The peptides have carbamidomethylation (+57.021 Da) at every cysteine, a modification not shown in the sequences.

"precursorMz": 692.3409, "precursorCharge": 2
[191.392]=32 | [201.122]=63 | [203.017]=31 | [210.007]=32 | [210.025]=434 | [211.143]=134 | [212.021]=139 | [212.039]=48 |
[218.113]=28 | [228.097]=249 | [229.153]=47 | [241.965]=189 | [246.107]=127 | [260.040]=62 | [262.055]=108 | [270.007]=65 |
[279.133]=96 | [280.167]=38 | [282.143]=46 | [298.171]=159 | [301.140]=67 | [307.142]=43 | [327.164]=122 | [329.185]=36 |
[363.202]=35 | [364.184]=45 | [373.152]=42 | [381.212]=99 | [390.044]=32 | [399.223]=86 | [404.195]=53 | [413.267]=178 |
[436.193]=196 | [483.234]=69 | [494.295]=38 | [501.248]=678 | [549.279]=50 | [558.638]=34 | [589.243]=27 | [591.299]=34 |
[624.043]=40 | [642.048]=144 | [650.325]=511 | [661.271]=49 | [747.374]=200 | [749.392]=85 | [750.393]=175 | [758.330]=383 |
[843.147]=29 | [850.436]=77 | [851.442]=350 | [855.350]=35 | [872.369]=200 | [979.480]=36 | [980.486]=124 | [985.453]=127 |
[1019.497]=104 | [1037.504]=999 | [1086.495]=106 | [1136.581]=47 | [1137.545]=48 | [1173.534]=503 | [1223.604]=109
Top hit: PISTINPCPPCK (confidence 99%)
Mods: only the fixed ones; Chemical formula: C59H98N16O18S2; Precursor error: -1.0 ppm; Matched intensity: 34%; Bond coverage: 9 of 11; Cleavage: one end was not made by the enzyme
Peak identities: 307.142 is y2+; 404.195 is y3+; 501.248 is y4+; 661.271 is y5+; 758.330 is y6+; 872.369 is y7+; 985.453 is y8+; 1086.495 is y9+; 1173.534 is y10+; 211.143 is b2+; 298.171 is b3+; 399.223 is b4+; 980.486 is b9+; 483.234 is y4-H2O+; 855.350 is y7-NH3+; 280.167 is b3-H2O+; 381.212 is b4-H2O+; 494.295 is b5-H2O+

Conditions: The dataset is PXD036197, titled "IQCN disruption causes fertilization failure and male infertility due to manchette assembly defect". Biological source: Mus musculus. Sample conditions: strain: C57BL/6J; material: testis; time: 8 weeks of age; extract: calmodulin immunoprecipitation eluate. The enzyme used for digestion was trypsin. Analysis was carried out on Q Exactive HF. Multiply charged fragments may be listed at their singly charged m/z, since the data were charge-deconvoluted.